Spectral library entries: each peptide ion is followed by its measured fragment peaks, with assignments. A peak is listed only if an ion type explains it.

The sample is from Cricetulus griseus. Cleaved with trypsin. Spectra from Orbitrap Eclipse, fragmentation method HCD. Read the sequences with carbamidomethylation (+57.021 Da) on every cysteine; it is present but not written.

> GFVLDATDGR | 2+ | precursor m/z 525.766
peak 120.081 33 Imm-F | peak 175.119 18 y1 | peak 177.103 36 a2 | peak 205.098 58 b2 |
peak 232.141 23 y2 | peak 304.166 47 b3 | peak 448.216 12 y4 | peak 519.254 44 y5 |
peak 634.281 100 y6 | peak 747.365 99 y7 | peak 846.433 27 y8
Conf.: 0.99

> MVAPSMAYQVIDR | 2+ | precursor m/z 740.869
peak 136.076 12 Imm-Y | peak 141.102 6 internal AP-CO | peak 157.097 7 internal PS-CO | peak 169.097 8 internal AP |
peak 171.113 4 internal VA | peak 175.119 24 y1 | peak 185.092 14 internal PS | peak 203.122 74 a2 |
peak 231.117 67 b2 | peak 256.130 6 internal APS | peak 290.146 7 y2 | peak 298.123 8 internal PSM-H2O |
peak 302.154 23 b3 | peak 316.133 10 internal PSM | peak 387.171 13 internal APSM | peak 403.231 11 y3 |
peak 502.299 11 y4 | peak 590.296 74 y10++ | peak 625.815 28 y11++ | peak 630.358 20 y5 |
peak 793.421 46 y6 | peak 864.458 46 y7 | peak 995.499 25 y8 | peak 1082.531 40 y9 |
peak 1179.584 100 y10 | peak 1250.620 35 y11
Conf.: 0.99